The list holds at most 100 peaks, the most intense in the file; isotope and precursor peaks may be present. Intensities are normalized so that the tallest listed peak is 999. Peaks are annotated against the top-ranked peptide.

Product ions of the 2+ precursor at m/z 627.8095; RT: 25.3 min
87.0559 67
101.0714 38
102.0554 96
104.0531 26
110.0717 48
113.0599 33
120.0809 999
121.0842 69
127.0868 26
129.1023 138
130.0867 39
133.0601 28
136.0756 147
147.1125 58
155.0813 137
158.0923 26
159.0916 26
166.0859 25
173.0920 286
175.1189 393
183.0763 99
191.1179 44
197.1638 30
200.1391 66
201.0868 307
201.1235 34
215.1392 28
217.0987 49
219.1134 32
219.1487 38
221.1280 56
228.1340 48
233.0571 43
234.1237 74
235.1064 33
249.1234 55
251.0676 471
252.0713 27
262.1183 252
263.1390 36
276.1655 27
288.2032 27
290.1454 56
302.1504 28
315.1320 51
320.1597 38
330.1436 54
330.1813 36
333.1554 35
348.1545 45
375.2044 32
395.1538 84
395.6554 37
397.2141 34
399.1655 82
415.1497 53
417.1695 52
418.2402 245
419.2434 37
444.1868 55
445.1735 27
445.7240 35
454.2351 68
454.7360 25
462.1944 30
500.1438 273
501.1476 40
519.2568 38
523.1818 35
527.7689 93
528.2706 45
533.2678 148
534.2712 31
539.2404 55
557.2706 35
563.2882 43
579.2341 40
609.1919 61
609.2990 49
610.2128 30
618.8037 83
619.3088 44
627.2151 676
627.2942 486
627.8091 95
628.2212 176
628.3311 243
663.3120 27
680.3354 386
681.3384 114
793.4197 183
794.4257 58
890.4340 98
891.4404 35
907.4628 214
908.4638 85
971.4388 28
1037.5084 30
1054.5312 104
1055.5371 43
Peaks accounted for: y1 +R (175.1189), y2 +D (290.1454), y3 +K (418.2402), y4 +D (533.2678), y5 +F (680.3354), y6 +L (793.4197), y6^2 (397.2141), y7 +N (907.4628), y7^2 (454.2351), y8 +F (1054.5312), y8^2 (527.7689), y9^2 +A (563.2882), b2 +EA (201.0868), b3 +F (348.1545), b4 +N (462.1944), y1-NH3 (158.0923), y5-NH3 (663.3120), y7-NH3 (890.4340), y7-NH3^2 (445.7240), y8-NH3 (1037.5084), y8-NH3^2 (519.2568), b2-H2O (183.0763), b3-H2O (330.1436), b4-H2O (444.1868), b4-NH3 (445.1735), b5-H2O (557.2706), a1 (102.0554), a2 (173.0920), a3 (320.1597), p-H2O^2 (618.8037), p^2 (627.8091), internal AF-CO (191.1179), internal NL-CO (200.1391), internal AF (219.1134), internal NL (228.1340), internal FN-CO (234.1237), internal FN (262.1183), internal AFN (333.1554), internal FNL (375.2044), immonium N (87.0559), immonium F (120.0809), immonium F 13C (121.0842), y3 13C (419.2434), y7^2 13C (454.7360), y8^2 13C (528.2706), y4 13C (534.2712), p-H2O^2 13C (619.3088), y5 13C (681.3384), y6 13C (794.4257), y7-NH3 13C (891.4404), y7 13C (908.4638), y8 13C (1055.5371)
Best match: EAFNLFDKDR
Posterior probability: 99%
Lower-ranked matches: -
Calculated mass: 1253.6041 Da
Error: +0.3 ppm
Precursor neutral mass: 1253.604 Da
Residues the ladder does not order: none

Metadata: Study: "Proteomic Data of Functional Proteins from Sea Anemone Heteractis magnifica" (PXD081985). The sample: organism: Heteractis magnifica; material: tentacle tissue. Cleavage enzyme: trypsin. Measured on Q Exactive (HCD).